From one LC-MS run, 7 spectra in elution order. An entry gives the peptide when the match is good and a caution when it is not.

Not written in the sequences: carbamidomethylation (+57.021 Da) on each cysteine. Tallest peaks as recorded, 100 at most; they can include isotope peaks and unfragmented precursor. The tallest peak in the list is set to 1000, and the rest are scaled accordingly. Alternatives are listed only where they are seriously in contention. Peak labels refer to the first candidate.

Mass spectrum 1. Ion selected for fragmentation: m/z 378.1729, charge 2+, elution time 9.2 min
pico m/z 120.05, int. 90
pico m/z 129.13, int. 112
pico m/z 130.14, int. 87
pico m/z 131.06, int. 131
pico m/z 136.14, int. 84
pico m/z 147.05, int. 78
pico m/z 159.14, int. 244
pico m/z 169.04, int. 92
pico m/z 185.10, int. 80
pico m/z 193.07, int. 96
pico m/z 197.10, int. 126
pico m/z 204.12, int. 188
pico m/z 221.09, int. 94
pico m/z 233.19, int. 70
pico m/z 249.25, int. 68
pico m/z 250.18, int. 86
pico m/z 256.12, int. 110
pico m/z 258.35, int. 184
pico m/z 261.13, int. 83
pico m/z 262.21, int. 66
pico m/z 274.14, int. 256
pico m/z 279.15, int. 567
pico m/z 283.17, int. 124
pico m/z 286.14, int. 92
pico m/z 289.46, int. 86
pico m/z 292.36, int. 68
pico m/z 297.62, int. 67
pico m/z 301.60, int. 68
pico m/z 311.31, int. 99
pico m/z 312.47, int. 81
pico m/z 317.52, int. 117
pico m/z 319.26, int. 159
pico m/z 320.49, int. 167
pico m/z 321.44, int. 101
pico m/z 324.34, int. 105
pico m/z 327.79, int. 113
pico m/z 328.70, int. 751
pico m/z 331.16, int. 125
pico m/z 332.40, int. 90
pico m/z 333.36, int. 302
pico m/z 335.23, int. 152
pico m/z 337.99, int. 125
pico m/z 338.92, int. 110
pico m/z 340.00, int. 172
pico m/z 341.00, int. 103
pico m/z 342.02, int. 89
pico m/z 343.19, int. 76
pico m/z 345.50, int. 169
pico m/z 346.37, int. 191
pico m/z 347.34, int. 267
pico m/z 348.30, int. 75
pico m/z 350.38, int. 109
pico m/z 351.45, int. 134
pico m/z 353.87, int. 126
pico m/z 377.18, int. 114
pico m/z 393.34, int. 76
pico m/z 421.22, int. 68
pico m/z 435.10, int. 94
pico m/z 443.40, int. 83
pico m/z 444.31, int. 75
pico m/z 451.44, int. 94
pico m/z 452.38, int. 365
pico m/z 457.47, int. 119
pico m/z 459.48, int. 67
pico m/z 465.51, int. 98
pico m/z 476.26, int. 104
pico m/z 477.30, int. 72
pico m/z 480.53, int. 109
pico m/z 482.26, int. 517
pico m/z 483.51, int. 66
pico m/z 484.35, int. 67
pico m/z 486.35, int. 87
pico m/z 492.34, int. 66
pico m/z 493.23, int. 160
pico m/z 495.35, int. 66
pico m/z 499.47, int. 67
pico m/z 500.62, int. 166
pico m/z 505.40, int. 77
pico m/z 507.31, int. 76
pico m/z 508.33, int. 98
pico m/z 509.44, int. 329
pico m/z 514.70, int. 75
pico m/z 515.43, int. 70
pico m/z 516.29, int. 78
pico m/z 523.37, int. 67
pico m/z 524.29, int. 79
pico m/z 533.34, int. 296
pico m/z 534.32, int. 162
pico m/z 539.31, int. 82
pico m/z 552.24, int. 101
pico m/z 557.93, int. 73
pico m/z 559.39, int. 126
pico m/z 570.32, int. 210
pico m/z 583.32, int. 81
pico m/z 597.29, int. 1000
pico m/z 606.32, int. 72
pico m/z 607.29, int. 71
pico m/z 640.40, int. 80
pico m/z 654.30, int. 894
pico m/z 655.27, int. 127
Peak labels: 147.05 -> y1 +K, 204.12 -> y2 +G, 335.23 -> y3 +M, 482.26 -> y4 +F, 597.29 -> y5 +D, 654.30 -> y6 +G, 159.14 -> b2 +TG, 274.14 -> b3 +D, 421.22 -> b4 +F, 552.24 -> b5 +M, 129.13 -> y1-H2O, 256.12 -> b3-H2O, 131.06 -> a2, 120.05 -> Imm-F, 655.27 -> y6 iso1
Suggested sequence: TGDFMGK
Estimated probability: 0.99
Precursor error: -1.0 ppm
Cleavages seen: 6 of 6
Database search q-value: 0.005
Observed mass: 754.331 Da
Peptide ends: one end was not made by the enzyme
Order taken from the database: none

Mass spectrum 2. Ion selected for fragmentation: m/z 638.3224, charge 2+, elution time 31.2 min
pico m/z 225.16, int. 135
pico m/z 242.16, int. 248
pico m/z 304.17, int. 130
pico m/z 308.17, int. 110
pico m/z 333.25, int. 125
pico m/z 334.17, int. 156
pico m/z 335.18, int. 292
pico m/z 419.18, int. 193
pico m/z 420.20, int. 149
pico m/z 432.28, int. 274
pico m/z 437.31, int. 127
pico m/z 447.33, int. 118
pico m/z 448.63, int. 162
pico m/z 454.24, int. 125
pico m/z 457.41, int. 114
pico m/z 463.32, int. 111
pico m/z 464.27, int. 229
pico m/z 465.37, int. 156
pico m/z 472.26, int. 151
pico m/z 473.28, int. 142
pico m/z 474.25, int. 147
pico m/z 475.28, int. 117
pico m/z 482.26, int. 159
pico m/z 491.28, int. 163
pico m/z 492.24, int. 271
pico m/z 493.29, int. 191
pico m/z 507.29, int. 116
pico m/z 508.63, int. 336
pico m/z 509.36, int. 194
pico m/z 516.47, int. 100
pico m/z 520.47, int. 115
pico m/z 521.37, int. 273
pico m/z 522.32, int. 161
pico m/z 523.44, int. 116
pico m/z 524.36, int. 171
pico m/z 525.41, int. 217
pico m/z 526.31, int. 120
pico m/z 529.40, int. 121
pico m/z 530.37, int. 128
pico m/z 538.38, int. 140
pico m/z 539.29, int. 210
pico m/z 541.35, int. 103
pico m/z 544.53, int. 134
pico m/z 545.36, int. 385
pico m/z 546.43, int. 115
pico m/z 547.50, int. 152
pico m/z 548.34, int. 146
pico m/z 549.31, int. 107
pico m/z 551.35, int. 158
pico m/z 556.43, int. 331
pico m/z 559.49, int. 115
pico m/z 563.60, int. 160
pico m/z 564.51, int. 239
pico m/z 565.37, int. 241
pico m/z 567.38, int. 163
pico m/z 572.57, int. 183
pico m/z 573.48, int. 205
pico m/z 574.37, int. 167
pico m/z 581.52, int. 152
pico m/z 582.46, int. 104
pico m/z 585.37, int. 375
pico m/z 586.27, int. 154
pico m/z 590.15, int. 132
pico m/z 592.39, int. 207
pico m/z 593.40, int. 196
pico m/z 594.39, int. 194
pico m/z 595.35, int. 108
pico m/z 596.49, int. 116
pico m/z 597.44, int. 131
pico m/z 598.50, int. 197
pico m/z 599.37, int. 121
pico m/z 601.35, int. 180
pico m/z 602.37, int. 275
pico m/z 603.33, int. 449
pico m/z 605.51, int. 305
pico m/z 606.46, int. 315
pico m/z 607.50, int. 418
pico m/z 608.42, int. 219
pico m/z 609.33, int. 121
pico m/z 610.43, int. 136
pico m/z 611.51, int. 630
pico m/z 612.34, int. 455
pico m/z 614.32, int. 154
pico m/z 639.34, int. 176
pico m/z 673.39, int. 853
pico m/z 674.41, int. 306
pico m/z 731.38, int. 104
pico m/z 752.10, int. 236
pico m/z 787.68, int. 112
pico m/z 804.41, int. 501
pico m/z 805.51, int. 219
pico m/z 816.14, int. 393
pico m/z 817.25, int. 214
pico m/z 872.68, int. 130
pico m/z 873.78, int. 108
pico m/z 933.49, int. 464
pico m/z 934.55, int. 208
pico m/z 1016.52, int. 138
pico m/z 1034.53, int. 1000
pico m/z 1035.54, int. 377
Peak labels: 304.17 -> y2 +ER, 432.28 -> y3 +Q, 545.36 -> y4 +L, 673.39 -> y6 +GA, 804.41 -> y7 +M, 933.49 -> y8 +E, 1034.53 -> y9 +T, 242.16 -> b2 +LQ, 472.26 -> b4 +TE, 603.33 -> b5 +M, 731.38 -> b7 +GA, 1016.52 -> y9-H2O, 225.16 -> b2-NH3, 454.24 -> b4-H2O, 546.43 -> y4 iso1, 674.41 -> y6 iso1, 805.51 -> y7 iso1, 934.55 -> y8 iso1, 1035.54 -> y9 iso1
Suggested sequence: LQTEMGALQER
Estimated probability: 0.99
Precursor error: +1.1 ppm
Cleavages seen: 7 of 10
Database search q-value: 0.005
Observed mass: 1274.630 Da
Peptide ends: one end was not made by the enzyme
Order taken from the database: L1-Q2, G6-A7, E10-R11

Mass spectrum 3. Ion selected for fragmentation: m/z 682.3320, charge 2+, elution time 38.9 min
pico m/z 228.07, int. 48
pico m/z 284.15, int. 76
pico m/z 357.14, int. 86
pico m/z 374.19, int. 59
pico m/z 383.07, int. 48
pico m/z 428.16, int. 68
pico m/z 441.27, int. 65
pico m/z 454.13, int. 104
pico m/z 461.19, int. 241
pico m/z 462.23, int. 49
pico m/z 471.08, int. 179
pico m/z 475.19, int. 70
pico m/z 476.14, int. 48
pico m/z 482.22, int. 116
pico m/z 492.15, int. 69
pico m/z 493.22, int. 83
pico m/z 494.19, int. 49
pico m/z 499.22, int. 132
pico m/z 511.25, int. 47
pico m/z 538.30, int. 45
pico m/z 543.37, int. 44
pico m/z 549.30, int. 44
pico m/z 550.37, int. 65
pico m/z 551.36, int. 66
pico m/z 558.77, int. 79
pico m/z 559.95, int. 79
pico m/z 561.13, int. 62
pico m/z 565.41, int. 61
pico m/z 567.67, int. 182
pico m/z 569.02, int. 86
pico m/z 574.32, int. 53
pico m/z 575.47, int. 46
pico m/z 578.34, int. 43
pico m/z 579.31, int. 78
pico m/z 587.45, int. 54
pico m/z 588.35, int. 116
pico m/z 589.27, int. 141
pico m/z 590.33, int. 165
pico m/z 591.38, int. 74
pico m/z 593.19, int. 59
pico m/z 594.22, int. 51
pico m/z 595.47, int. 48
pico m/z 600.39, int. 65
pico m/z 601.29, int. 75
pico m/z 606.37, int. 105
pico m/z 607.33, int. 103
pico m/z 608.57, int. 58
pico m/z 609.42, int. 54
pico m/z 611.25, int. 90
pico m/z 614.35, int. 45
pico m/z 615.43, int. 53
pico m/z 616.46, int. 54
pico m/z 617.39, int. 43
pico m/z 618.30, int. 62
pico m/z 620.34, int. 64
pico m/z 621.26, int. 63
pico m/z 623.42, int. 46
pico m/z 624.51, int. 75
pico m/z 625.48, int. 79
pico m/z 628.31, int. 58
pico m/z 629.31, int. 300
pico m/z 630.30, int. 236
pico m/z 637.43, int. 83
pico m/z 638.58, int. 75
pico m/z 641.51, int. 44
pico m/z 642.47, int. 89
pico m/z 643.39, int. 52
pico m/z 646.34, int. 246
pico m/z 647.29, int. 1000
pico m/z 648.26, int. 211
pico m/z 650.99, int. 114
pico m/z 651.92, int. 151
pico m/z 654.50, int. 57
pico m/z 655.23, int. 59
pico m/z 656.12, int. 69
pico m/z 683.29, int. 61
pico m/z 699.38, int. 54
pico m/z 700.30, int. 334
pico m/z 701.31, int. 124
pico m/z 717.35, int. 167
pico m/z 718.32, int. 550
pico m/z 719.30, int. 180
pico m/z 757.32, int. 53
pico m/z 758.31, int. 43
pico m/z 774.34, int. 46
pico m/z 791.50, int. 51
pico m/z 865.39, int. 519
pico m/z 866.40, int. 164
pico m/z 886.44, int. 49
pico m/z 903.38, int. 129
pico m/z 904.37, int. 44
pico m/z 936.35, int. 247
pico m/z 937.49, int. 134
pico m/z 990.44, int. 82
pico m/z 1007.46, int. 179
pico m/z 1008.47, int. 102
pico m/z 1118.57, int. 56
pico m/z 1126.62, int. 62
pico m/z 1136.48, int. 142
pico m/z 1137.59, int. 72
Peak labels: 374.19 -> y3 +QAR, 461.19 -> y4 +S, 590.33 -> y5 +E, 647.29 -> y6 +G, 718.32 -> y7 +A, 865.39 -> y8 +F, 936.35 -> y9 +A, 1007.46 -> y10 +A, 1136.48 -> y11 +Q[+0.9840], 569.02 -> y11++, 357.14 -> b3 +NLQ[+0.9840], 428.16 -> b4 +A, 499.22 -> b5 +A, 646.34 -> b6 +F, 717.35 -> b7 +A, 774.34 -> b8 +G, 903.38 -> b9 +E, 990.44 -> b10 +S, 482.22 -> b5-NH3, 628.31 -> b6-H2O, 699.38 -> b7-H2O, 757.32 -> b8-NH3, 886.44 -> b9-NH3, 618.30 -> a6, 629.31 -> b6-NH3 or y6-H2O, 700.30 -> b7-NH3 or y7-H2O, 462.23 -> y4 iso1, 591.38 -> y5 iso1, 648.26 -> y6 iso1, 719.30 -> y7 iso1, 866.40 -> y8 iso1, 904.37 -> b9 iso1, 937.49 -> y9 iso1, 1008.47 -> y10 iso1, 1137.59 -> y11 iso1
Suggested sequence: NLQ[+0.9840]AAFAGESQAR
Estimated probability: 0.90
Alternative assignments: N[+0.9840]LQAAFAGESQAR (0.05)
Precursor error: -2.5 ppm
Cleavages seen: 9 of 12
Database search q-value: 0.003
Observed mass: 1362.649 Da
Order taken from the database: N1-L2, Q11-R13

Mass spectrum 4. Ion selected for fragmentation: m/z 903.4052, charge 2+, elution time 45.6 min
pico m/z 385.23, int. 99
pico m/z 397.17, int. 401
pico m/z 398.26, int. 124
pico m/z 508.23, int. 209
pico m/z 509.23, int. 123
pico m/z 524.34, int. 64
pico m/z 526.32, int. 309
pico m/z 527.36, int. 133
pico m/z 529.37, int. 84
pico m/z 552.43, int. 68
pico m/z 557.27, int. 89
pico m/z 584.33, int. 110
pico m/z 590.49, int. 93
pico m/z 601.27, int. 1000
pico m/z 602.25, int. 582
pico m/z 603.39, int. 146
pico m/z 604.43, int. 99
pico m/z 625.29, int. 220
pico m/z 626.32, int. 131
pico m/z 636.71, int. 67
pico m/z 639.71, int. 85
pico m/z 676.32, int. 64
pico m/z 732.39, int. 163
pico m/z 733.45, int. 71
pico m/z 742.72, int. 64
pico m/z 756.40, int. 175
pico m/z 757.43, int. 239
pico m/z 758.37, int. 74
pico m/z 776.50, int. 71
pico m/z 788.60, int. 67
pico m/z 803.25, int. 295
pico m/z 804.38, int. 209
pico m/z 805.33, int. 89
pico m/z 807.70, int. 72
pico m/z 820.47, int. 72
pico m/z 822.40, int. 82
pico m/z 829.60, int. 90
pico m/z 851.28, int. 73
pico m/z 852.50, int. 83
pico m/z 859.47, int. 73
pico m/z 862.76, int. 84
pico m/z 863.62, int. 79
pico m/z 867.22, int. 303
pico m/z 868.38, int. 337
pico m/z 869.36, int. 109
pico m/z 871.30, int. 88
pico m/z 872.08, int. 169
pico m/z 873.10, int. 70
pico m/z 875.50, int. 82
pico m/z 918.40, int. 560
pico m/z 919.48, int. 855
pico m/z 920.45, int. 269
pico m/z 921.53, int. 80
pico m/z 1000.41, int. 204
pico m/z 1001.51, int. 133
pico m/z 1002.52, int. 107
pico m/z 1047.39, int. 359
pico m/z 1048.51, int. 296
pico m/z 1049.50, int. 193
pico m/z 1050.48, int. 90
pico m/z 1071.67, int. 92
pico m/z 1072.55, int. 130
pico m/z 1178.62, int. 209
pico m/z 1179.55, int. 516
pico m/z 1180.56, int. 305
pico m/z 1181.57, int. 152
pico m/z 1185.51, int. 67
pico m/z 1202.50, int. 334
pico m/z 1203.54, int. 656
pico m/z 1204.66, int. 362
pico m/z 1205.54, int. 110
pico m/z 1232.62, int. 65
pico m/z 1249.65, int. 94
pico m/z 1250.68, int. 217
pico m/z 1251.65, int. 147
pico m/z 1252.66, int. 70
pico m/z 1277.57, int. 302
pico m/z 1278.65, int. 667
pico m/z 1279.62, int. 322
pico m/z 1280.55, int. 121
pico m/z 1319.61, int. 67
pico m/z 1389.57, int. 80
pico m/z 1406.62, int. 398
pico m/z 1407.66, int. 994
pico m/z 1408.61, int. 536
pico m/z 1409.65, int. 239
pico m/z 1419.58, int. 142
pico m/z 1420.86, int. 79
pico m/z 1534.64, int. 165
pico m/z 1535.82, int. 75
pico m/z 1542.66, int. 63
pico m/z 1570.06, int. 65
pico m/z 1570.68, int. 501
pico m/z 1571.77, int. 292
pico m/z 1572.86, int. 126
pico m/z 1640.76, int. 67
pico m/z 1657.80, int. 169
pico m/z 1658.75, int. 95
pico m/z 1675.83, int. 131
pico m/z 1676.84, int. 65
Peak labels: 397.17 -> y3 +YSK, 526.32 -> y4 +E, 625.29 -> y5 +V, 756.40 -> y6 +M, 529.37 -> y9++ +ATE, 1319.61 -> y11 +DM[+15.9949], 385.23 -> b3 +IRD, 601.27 -> b5 +TD, 584.33 -> b5-NH3, 1640.76 -> b14-H2O, 398.26 -> y3 iso1, 527.36 -> y4 iso1
Suggested sequence: IRDTDM[+15.9949]ATEMVEYSK as its M+1 isotope
Estimated probability: 0.90
Cleavages seen: 8 of 14
Observed mass: 1804.796 Da (M+1 peak)
Order taken from the database: I1-D3, A7-E9, Y13-K15

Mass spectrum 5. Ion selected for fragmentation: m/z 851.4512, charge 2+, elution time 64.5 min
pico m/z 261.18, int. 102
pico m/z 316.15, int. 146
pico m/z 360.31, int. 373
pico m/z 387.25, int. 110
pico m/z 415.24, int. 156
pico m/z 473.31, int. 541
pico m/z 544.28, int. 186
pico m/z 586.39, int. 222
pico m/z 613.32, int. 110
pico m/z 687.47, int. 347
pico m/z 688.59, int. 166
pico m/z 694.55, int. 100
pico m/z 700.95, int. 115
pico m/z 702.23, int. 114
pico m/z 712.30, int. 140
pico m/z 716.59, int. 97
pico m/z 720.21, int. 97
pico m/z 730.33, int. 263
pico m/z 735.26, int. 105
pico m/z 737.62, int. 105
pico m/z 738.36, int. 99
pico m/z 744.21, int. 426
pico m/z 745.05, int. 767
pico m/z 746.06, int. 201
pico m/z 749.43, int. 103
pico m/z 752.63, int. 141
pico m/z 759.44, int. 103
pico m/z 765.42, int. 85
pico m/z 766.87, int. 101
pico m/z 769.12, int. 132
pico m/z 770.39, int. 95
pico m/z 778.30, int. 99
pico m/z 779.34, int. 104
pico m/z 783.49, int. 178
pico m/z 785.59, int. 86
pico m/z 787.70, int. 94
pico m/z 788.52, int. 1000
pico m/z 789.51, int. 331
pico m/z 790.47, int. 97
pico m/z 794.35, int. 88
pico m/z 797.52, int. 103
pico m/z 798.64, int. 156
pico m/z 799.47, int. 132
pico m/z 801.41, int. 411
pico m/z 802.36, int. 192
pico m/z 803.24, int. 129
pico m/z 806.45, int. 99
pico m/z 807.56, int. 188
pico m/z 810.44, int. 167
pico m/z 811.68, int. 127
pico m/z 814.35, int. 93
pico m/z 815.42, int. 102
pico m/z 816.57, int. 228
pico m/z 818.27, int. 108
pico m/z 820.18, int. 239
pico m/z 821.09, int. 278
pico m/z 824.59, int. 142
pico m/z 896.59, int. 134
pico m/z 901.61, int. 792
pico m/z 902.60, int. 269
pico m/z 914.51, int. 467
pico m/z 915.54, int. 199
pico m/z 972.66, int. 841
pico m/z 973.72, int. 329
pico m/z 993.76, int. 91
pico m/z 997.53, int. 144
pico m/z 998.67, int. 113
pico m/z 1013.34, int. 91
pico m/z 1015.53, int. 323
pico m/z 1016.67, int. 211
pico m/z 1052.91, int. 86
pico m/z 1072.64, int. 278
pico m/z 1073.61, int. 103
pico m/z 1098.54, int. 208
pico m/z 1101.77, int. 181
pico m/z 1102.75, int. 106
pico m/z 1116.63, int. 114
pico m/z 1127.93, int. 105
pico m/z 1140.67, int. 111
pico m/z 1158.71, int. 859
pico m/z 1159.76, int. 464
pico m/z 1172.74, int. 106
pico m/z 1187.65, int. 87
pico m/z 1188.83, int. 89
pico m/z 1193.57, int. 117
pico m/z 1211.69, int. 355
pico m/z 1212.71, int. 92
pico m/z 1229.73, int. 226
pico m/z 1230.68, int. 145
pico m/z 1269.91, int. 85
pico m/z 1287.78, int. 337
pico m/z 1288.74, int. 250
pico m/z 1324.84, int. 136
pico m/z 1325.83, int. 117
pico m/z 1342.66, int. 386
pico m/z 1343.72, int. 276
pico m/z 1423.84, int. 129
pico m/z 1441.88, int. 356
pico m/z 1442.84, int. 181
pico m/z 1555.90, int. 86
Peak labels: 261.18 -> y2 +NK, 360.31 -> y3 +V, 473.31 -> y4 +I, 586.39 -> y5 +L, 687.47 -> y6 +T, 788.52 -> y7 +T, 901.61 -> y8 +L, 972.66 -> y9 +A, 1101.77 -> y10 +E, 1158.71 -> y11 +G, 1287.78 -> y12 +E, 316.15 -> b3 +AED, 415.24 -> b4 +V, 544.28 -> b5 +E, 730.33 -> b7 +GE, 801.41 -> b8 +A, 914.51 -> b9 +L, 1015.53 -> b10 +T, 1116.63 -> b11 +T, 1229.73 -> b12 +L, 1342.66 -> b13 +I, 1441.88 -> b14 +V, 1555.90 -> b15 +N, 1140.67 -> y11-H2O, 712.30 -> b7-H2O, 997.53 -> b10-H2O, 1098.54 -> b11-H2O, 1211.69 -> b12-H2O, 1423.84 -> b14-H2O, 387.25 -> a4, 688.59 -> y6 iso1, 789.51 -> y7 iso1, 802.36 -> b8 iso1, 902.60 -> y8 iso1, 915.54 -> b9 iso1, 973.72 -> y9 iso1, 998.67 -> b10-H2O iso1, 1016.67 -> b10 iso1, 1102.75 -> y10 iso1, 1159.76 -> y11 iso1, 1212.71 -> b12-H2O iso1, 1230.68 -> b12 iso1, 1288.74 -> y12 iso1, 1343.72 -> b13 iso1, 1442.84 -> b14 iso1
Suggested sequence: AEDVEGEALTTLIVNK
Estimated probability: 0.99
Precursor error: +2.7 ppm
Cleavages seen: 13 of 15
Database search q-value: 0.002
Observed mass: 1700.888 Da
Peptide ends: one end was not made by the enzyme
Order taken from the database: A1-D3

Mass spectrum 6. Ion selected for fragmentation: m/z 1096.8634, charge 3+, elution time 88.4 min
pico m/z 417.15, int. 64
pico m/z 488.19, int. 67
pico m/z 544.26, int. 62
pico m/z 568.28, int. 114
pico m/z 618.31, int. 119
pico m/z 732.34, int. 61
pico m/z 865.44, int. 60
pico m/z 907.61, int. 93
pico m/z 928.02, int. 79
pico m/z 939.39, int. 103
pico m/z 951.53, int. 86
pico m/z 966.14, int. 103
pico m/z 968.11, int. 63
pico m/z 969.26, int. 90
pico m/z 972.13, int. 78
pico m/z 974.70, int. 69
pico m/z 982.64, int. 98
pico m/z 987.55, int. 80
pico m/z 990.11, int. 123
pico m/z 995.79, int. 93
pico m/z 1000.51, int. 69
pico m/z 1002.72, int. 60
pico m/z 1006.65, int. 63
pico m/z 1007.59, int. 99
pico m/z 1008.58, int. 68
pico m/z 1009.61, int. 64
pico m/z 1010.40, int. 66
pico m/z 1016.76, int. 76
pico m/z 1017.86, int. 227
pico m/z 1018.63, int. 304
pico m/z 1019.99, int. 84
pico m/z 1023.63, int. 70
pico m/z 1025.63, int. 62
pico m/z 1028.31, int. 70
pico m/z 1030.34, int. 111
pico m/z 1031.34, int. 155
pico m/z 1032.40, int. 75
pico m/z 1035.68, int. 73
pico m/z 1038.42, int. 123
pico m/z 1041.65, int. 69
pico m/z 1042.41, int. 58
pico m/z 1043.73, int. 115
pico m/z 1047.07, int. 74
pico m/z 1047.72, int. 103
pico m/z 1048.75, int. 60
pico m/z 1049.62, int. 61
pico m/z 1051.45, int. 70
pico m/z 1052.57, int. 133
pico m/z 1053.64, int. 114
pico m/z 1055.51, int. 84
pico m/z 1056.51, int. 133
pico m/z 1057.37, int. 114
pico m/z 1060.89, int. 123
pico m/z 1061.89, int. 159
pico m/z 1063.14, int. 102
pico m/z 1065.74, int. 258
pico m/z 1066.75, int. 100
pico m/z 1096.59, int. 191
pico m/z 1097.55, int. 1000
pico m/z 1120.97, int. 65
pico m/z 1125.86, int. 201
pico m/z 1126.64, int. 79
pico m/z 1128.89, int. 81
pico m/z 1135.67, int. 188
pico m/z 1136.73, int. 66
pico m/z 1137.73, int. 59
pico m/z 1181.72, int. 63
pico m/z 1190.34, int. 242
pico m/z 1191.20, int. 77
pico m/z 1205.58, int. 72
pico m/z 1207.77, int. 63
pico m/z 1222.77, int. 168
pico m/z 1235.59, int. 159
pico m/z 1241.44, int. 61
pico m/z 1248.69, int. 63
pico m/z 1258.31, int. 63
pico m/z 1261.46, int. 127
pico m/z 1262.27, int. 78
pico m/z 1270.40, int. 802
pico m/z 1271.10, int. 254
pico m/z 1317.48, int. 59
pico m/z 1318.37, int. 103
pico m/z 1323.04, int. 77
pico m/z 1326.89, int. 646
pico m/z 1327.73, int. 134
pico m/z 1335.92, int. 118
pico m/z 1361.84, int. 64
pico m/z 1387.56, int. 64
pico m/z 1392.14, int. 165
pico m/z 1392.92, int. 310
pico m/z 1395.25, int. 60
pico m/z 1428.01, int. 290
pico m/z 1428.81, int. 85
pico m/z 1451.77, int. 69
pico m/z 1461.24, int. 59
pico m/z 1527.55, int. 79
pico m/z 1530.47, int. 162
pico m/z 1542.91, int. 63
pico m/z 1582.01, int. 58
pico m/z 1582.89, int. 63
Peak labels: 618.31 -> y6, 939.39 -> y9 +AHL, 1135.67 -> y11 +PV, 1222.77 -> y12 +S, 1582.01 -> y15 +MDL, 1190.34 -> y22++, 1270.40 -> y23++ +C, 1326.89 -> y24++ +L, 1392.14 -> y25++ +M, 1428.01 -> y26++ +A, 1542.91 -> b28++, 417.15 -> b4-NH3, 488.19 -> b5-NH3, 732.34 -> b7-NH3, 1235.59 -> b11-H2O, 968.11 -> b17-H2O++, 1038.42 -> b9 or y10, 1125.86 -> y21++ or b20++, 1335.92 -> b24++ or y13, 1136.73 -> y11 iso1, 1582.89 -> y15 iso1
Suggested sequence: QTGFAMLCETNPQEVMDLSPVAHLATIEGK as its M+1 isotope
Estimated probability: 0.65
Alternative assignments: QTGFAMLCETNPQ[+0.9840]EVMDLSPVAHLATIEGK (0.10); anything else (0.25)
Observed mass: 3287.568 Da (M+1 peak)

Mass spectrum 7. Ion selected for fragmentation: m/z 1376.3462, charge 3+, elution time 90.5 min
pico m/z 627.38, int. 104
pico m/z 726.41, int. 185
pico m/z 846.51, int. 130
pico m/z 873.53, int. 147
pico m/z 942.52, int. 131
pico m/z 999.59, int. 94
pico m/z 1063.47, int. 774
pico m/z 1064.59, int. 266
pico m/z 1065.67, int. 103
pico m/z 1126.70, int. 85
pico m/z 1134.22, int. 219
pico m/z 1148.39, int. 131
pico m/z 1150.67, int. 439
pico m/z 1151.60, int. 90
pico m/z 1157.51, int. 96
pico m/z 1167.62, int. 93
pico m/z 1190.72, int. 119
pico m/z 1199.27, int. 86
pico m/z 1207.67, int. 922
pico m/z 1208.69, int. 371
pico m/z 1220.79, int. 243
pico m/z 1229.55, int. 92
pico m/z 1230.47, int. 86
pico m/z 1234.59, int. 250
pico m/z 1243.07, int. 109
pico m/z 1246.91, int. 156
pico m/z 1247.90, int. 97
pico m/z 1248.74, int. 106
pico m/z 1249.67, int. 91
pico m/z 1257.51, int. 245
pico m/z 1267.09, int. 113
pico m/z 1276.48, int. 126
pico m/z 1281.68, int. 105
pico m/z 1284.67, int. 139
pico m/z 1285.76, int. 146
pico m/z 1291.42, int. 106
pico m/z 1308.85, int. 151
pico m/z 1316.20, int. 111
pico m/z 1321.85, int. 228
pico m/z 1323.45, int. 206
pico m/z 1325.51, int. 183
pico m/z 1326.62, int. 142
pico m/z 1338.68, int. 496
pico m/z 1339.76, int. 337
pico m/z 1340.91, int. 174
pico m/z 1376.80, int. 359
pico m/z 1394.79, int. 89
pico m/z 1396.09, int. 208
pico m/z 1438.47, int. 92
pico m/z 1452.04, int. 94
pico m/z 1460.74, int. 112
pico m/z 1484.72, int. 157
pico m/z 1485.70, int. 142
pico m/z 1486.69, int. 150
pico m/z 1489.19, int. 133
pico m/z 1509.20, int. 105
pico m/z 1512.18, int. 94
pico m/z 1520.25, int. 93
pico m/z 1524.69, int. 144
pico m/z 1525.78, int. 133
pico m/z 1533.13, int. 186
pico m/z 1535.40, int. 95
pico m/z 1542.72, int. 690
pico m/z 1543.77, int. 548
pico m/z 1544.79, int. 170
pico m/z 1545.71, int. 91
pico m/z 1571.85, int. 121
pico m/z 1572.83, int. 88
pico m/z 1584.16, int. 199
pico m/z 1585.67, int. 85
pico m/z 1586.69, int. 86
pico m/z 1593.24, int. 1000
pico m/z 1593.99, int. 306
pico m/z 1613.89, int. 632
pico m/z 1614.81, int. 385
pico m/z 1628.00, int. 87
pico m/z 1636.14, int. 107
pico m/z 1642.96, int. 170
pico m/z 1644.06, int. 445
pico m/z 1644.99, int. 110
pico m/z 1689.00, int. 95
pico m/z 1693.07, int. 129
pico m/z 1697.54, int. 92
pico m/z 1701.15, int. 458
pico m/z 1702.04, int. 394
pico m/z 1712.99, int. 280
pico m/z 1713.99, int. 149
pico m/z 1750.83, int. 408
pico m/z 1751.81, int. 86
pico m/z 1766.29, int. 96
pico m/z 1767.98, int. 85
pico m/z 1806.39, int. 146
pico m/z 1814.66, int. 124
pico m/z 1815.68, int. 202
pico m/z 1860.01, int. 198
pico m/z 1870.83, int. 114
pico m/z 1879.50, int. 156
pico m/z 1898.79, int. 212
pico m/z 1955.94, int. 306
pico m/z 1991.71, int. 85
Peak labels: 1063.47 -> y9, 1150.67 -> y10 +S, 1207.67 -> y11 +G, 1338.68 -> y12 +M, 1542.72 -> y14 +GF, 1613.89 -> y15 +A, 1712.99 -> y16 +V, 1860.01 -> y17 +F, 1220.79 -> y22++, 1571.85 -> b14, 1134.22 -> b20++, 1257.51 -> b22++ +FV, 1394.79 -> b25++ +AGF, 1489.19 -> b27++ +MG, 1064.59 -> y9 iso1, 1151.60 -> y10 iso1, 1208.69 -> y11 iso1, 1339.76 -> y12 iso1, 1543.77 -> y14 iso1, 1572.83 -> b14 iso1, 1614.81 -> y15 iso1, 1713.99 -> y16 iso1
Suggested sequence: DGVIQQVDTPQNLYDKPQNLFVAGFMGSPQMNFLDAK as its M+1 isotope
Estimated probability: 0.65
Alternative assignments: DGVIQ[+0.9840]QVDTPQNLYDKPQNLFVAGFMGSPQMNFLDAK (0.10); DGVIQQ[+0.9840]VDTPQNLYDKPQNLFVAGFMGSPQMNFLDAK (0.10); anything else (0.15)
Observed mass: 4126.017 Da (M+1 peak)

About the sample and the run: The study follows the in vivo turnover of gut microbiota proteins in mice by feeding a 15N-labelled diet and collecting stool over 10 time points. Heavy-labelled samples were mixed 1:1 with an unlabelled day 0 reference and analysed by metaproteomics with protein stable isotope probing. Experimental condition: organism: Mus musculus gut microbiota; material: stool; treatment: 15N-labelled diet; mixture: labelled sample plus unlabelled day 0 reference. The sample was digested using trypsin. Run on LTQ Orbitrap Elite, fragmented with CID. Expect fragment mass errors of up to 0.5 m/z.